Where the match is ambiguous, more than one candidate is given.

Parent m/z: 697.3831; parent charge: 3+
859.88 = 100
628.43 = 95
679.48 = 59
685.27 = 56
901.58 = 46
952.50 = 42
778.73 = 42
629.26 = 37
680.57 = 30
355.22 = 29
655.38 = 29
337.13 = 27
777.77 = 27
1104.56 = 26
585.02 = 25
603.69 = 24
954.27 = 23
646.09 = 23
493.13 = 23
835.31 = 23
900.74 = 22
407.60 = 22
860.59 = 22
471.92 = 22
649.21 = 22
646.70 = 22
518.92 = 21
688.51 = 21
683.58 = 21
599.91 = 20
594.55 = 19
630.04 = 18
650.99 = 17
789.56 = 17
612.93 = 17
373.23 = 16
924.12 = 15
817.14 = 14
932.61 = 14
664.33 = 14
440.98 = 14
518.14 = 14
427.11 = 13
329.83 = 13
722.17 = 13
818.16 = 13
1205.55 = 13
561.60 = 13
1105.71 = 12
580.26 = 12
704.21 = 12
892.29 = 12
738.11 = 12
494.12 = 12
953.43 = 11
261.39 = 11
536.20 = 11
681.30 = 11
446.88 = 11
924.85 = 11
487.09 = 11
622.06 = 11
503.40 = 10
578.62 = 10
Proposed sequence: ADGEYWLGLQNLHLLTLK(+6)
Match probability: 0.90
Mods: a heavy SILAC label on K18
Molecular formula: C91[13C]6H150N24O27
Theoretical neutral mass: 2089.1304 Da
Error: -1.4 ppm
Explained intensity: 32%
Cleavages seen: 8 of 17
Protein's organism: Mus musculus
Precursor neutral mass: 2089.127 Da
Order not shown by the fragments: A1-D2, Q10-K18
Fragment annotation: [(599.91, "y10++"), (628.43, "y11++ +G"), (685.27, "y12++ +L"), (859.88, "y14++ +YW"), (924.12, "y15++ +E"), (952.50, "y16++ +G"), (373.23, "b4+"), (536.20, "b5+ +Y"), (722.17, "b6+ +W"), (835.31, "b7+ +L"), (892.29, "b8+ +G"), (503.40, "b9++ +L"), (355.22, "b4-H2O+"), (518.14, "b5-H2O+"), (704.21, "b6-H2O+")]

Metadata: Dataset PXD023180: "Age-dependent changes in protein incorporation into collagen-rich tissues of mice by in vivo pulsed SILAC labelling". Derived from Mus musculus. Enzymatic digestion was performed using trypsin. Fragmentation type: CID. The fragment scans are low resolution (about ±0.5 m/z).